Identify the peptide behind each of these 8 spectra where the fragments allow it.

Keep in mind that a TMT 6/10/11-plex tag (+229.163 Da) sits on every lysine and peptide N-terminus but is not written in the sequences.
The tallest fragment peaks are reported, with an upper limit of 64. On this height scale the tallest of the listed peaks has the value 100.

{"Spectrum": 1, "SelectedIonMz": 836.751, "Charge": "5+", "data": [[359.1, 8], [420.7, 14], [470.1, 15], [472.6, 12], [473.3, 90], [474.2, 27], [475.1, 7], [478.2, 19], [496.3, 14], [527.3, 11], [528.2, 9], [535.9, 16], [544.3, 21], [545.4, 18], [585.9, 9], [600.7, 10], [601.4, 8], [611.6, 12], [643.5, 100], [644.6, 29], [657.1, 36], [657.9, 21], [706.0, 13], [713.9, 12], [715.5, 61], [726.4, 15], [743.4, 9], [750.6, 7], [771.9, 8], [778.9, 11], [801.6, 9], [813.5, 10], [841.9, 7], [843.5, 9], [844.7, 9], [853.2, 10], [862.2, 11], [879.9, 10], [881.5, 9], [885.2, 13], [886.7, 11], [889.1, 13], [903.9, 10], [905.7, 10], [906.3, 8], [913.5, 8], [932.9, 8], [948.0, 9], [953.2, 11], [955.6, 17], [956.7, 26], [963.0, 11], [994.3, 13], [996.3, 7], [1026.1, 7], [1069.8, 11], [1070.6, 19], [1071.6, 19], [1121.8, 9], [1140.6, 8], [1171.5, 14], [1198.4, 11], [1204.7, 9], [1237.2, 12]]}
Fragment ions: 420.7 [b5++], 473.3 [y2], 474.2 [y2 isotope], 478.2 [b6++ or b2-H2O], 496.3 [b2], 535.9 [b7++], 544.3 [y3], 643.5 [y4], 644.6 [y4 isotope], 657.1 [b9++], 843.5 [y6], 955.6 [b6], 956.7 [y20+++], 1171.5 [y16++], 1198.4 [b8]
Leading candidate: HEDNDDDQDDENS[Phospho]GEEEHS[Phospho]S[Phospho]PEKTVVAPK
How sure: likely
Alternative assignments: none close

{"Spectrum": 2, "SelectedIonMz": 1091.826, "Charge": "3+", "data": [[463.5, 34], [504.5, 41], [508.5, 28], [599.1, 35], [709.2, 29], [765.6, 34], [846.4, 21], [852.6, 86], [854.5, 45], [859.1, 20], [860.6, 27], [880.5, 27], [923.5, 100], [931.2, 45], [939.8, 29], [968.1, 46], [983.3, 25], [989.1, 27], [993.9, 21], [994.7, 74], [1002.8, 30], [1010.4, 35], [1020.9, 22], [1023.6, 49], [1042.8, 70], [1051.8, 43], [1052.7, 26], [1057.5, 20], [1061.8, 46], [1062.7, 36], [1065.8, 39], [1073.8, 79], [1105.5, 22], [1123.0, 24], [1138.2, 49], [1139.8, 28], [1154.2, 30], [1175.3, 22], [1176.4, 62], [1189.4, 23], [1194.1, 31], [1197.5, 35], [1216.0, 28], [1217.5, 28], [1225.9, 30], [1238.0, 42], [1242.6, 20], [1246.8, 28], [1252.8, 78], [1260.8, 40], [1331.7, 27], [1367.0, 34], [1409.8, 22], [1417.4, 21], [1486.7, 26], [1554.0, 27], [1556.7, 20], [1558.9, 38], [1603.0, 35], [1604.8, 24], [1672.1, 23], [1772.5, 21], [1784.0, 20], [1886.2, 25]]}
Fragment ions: 463.5 [y2], 765.6 [y5], 852.6 [y6], 880.5 [b7], 923.5 [y7], 968.1 [y18++], 994.7 [y8], 1002.8 [b19-H2O++], 1051.8 [b9], 1052.7 [b9 isotope], 1176.4 [b23++], 1197.5 [y23++], 1225.9 [b11], 1252.8 [y11], 1331.7 [y26-H2O++], 1409.8 [b13-NH3]
Leading candidate: YGSGN[Deamidated]GNGNSSNSNSSSGYNGSAASSTNSK
How sure: toss-up
Alternative assignments: YGSGNGN[Deamidated]GNSSNSNSSSGYNGSAASSTNSK [long shot]

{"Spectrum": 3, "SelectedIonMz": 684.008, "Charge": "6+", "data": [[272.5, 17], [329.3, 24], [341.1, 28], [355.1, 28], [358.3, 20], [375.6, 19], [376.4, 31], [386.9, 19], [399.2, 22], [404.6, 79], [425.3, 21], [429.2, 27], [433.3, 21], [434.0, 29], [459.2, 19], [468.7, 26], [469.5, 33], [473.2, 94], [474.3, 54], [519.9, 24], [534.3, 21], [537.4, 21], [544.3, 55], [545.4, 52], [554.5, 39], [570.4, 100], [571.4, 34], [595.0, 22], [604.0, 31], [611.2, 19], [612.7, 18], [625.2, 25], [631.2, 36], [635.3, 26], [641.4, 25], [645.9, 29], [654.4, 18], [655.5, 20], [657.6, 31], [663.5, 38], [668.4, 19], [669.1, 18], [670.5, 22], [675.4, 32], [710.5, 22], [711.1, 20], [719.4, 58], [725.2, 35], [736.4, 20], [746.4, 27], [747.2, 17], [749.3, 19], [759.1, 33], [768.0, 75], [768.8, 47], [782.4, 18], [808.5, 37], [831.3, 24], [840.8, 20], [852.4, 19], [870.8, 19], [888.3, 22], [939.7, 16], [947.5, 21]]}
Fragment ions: 376.4 [y1], 469.5 [b3], 473.2 [y2], 570.4 [b4], 571.4 [b4 isotope], 710.5 [y5-H3PO4], 768.0 [y13++], 808.5 [y5]
Leading candidate: APATPQAATSVTNPAAGDGISVQNDPPVDSSGSPAS[Phospho]PK via the M+1 peak
How sure: toss-up
Alternative assignments: APATPQAATSVTNPAAGDGISVQN[Deamidated]DPPVDSSGSPAS[Phospho]PK [long shot]; APATPQAATSVTN[Deamidated]PAAGDGISVQNDPPVDSSGSPAS[Phospho]PK [long shot]; APATPQAATSVTNPAAGDGISVQ[Deamidated]NDPPVDSSGSPAS[Phospho]PK [long shot]
Species: Drosophila melanogaster

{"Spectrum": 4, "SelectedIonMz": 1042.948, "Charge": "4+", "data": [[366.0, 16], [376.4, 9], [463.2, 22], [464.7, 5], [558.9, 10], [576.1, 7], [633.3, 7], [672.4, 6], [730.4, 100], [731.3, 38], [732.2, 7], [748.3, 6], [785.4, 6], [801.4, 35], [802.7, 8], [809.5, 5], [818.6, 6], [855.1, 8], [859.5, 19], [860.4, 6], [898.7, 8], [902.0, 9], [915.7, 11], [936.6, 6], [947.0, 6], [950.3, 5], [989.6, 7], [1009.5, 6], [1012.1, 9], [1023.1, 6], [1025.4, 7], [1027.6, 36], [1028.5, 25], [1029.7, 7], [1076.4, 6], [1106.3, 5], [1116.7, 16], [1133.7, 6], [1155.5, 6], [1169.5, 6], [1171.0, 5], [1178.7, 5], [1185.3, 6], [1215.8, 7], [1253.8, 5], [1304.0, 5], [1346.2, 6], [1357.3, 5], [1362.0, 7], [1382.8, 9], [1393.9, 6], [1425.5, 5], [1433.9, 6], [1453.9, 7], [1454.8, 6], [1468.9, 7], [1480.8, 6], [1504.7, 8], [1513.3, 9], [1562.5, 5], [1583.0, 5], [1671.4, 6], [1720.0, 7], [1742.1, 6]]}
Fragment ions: 366.0 [y5++], 376.4 [y1], 463.2 [y2], 558.9 [y9++], 633.3 [y4], 672.4 [b4], 730.4 [y5], 731.3 [y5 isotope], 801.4 [b5], 859.5 [y6], 860.4 [y6 isotope], 898.7 [b6], 1009.5 [b7-H2O], 1027.6 [b7], 1028.5 [b7 isotope], 1116.7 [y9], 1155.5 [b18-H2O++], 1215.8 [y10], 1253.8 [b9], 1382.8 [b10], 1393.9 [y24++], 1433.9 [b23++], 1453.9 [b11], 1454.8 [b11 isotope], 1513.3 [b26-H3PO4++]
Leading candidate: DVNNEPEPEEAEDYS[Phospho]DGQS[Phospho]EGQGSVAGEEPGLSK via the M+1 peak
How sure: toss-up
Alternative assignments: DVNNEPEPEEAEDYS[Phospho]DGQSEGQGS[Phospho]VAGEEPGLSK via the M+1 peak [long shot]; DVNNEPEPEEAEDYSDGQS[Phospho]EGQGS[Phospho]VAGEEPGLSK via the M+1 peak [long shot]; DVNNEPEPEEAEDY[Phospho]S[Phospho]DGQSEGQGSVAGEEPGLSK via the M+1 peak [long shot]
Species: Drosophila melanogaster

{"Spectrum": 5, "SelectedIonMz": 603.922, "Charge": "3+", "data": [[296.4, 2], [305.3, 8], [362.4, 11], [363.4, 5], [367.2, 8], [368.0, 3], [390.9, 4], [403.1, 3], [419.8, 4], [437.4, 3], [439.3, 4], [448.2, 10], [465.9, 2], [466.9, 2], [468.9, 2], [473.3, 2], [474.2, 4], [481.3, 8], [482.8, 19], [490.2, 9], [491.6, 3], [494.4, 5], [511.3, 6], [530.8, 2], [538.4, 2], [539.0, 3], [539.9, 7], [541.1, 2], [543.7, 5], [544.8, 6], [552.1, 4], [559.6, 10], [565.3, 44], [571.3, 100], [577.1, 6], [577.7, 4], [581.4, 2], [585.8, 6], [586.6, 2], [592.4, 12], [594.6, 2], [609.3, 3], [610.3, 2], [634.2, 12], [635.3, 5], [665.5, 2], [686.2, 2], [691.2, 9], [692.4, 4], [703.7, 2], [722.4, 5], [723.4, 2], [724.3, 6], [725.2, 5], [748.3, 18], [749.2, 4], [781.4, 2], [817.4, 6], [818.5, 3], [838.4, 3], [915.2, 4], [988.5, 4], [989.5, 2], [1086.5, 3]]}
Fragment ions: 305.3 [b3++], 362.4 [b4++], 367.2 [b1], 403.1 [y3], 448.2 [b7++], 481.3 [b2], 482.8 [b8-H3PO4++], 490.2 [y4], 511.3 [b9-H3PO4++], 539.9 [b10-H3PO4++], 543.7 [y12++], 571.3 [p-H3PO4+++], 592.4 [y13-H2O++], 609.3 [b3], 634.2 [y6], 635.3 [y6 isotope], 691.2 [y7], 722.4 [y15++], 724.3 [b4], 748.3 [y8], 749.2 [y8 isotope], 781.4 [b5], 817.4 [y9-H3PO4], 818.5 [y9-H3PO4 isotope], 838.4 [b6], 915.2 [y9]
Leading candidate: HNQN[Deamidated]GGGS[Phospho]GGGSSNNR
How sure: very likely
Alternative assignments: none close
Modified residues: deamidation on N4 and phosphorylation on S8 | Calculated monoisotopic mass: 1808.7390 Da | Bond coverage: 12 of 15

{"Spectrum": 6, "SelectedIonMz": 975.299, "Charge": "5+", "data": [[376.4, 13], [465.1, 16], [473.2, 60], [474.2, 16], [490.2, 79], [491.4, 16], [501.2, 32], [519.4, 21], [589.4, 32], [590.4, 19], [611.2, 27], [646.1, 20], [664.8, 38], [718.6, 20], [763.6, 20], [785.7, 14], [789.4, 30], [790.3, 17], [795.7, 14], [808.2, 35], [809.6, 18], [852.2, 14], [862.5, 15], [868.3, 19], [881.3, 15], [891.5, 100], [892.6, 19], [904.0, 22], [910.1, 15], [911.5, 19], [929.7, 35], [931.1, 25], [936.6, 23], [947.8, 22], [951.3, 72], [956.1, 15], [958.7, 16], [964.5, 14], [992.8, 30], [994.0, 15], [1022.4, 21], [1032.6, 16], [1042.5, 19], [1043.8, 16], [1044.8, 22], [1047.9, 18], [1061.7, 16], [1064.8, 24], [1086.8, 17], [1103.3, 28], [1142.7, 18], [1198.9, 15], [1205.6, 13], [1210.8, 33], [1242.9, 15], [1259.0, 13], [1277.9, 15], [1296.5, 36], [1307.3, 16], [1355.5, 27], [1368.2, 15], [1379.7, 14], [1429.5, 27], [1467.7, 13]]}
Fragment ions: 376.4 [y1], 473.2 [a3], 490.2 [y2], 491.4 [y2 isotope], 501.2 [b3], 589.4 [y3], 718.6 [y4], 763.6 [b5], 789.4 [y5], 790.3 [y5 isotope], 891.5 [b6], 892.6 [b6 isotope], 936.6 [y6], 992.8 [b15++], 1064.8 [y7], 1355.5 [b21++]
Leading candidate: SLAYVQPQQEQLQQLQQNQQVQQEQNDIDQQFAEVNK via the M+1 peak
How sure: long shot
Alternative assignments: SLAYVQPQQEQLQQLQQNQQVQQEQN[Deamidated]DIDQQFAEVNK [long shot]; SLAYVQPQQEQLQQLQQN[Deamidated]QQVQQEQNDIDQQFAEVNK [long shot]

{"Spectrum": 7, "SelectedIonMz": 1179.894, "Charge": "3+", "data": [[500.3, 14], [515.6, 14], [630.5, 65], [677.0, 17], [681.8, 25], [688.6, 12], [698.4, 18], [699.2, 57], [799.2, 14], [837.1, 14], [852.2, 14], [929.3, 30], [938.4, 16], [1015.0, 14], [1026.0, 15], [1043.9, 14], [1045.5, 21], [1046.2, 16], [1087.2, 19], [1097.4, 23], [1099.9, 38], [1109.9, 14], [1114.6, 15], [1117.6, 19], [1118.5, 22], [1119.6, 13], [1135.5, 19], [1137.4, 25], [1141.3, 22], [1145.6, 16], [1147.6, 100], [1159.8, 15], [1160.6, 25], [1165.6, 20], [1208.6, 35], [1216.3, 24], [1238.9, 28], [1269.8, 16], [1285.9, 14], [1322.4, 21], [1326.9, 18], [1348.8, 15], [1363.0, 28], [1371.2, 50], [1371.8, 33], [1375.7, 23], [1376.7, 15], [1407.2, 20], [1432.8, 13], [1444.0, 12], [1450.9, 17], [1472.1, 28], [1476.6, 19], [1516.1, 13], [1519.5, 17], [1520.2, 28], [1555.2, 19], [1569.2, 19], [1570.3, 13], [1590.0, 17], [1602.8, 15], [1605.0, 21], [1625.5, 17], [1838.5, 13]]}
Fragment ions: 500.3 [y4], 630.5 [b4], 699.2 [b5-H3PO4], 929.3 [y17-H2O++], 938.4 [y17++], 1043.9 [y19++], 1117.6 [y10], 1118.5 [b19-H3PO4++], 1147.6 [p-H3PO4+++], 1371.2 [y25++], 1476.6 [y14], 1519.5 [b26++], 1569.2 [b27++], 1590.0 [y15]
Leading candidate: TPSDS[Phospho]PTNN[Deamidated]QVPDRELGTNSSETANDVILR
How sure: long shot
Alternative assignments: TPSDS[Phospho]PTN[Deamidated]NQVPDRELGTNSSETANDVILR [long shot]; TPSDS[Phospho]PTNDQVPDRELGTNSSETANDVILR [long shot]; TPSDS[Phospho]PTNNQ[Deamidated]VPDRELGTNSSETANDVILR [long shot]

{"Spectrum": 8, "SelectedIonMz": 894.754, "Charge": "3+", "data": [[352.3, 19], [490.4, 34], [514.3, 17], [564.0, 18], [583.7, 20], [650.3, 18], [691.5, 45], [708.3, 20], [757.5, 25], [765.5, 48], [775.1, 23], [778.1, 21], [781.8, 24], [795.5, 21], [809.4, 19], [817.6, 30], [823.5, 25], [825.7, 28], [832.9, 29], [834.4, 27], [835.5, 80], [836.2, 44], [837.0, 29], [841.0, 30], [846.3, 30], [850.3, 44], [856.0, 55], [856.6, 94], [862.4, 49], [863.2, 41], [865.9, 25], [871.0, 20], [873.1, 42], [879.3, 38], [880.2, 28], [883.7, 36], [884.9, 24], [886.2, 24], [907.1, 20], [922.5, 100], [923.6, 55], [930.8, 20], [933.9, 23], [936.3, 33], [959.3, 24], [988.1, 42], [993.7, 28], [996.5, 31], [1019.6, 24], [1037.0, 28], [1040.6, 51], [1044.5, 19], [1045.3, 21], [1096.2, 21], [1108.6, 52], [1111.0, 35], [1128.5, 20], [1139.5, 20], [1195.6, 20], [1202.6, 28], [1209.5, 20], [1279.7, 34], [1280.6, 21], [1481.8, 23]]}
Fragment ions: 490.4 [y2], 583.7 [b11++], 691.5 [y4], 765.5 [b5], 817.6 [y6-H2O], 835.5 [y6], 862.4 [p-H3PO4+++], 922.5 [y7], 923.6 [y7 isotope], 930.8 [y17++], 959.3 [y18++], 988.1 [y19++], 993.7 [b9], 996.5 [b19++], 1044.5 [y20++], 1108.6 [b10], 1202.6 [y9], 1279.7 [b12], 1280.6 [b12 isotope]
Leading candidate: HNNIGGGGGN[Deamidated]GNSNS[Phospho]ISGSSNNK
How sure: long shot
Alternative assignments: HNNIGGGGGNGNSNS[Phospho]ISGSSNNK via the M+1 peak [long shot]; HNNIGGGGGNGNS[Phospho]NSISGSSNNK via the M+1 peak [long shot]

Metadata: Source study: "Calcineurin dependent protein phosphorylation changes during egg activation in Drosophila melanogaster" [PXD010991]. Sample: Drosophila melanogaster. 500-600 oocytes or eggs homogenized, alkylated, acetone-precipitated, trypsin digested, TMT10plex labelled, pooled; high-pH reversed-phase fractionation or TiO2 phosphopeptide enrichment; nanoLC C18 on Orbitrap Fusion, HCD MS2 (global) or MSA SPS-MS3 / neutral-loss-triggered MS3 (phospho). Sample details: material: mature oocytes and activated unfertilized eggs (mixed in TMT set); extract: global proteome (high-pH reversed-phase fractions combined); mixed conditions: control and calcineurin-perturbed germline, oocyte and activated egg. Proteins were proteolysed with trypsin. The measurements were made on Orbitrap Fusion. The fragment scans are low resolution (about ±0.5 m/z).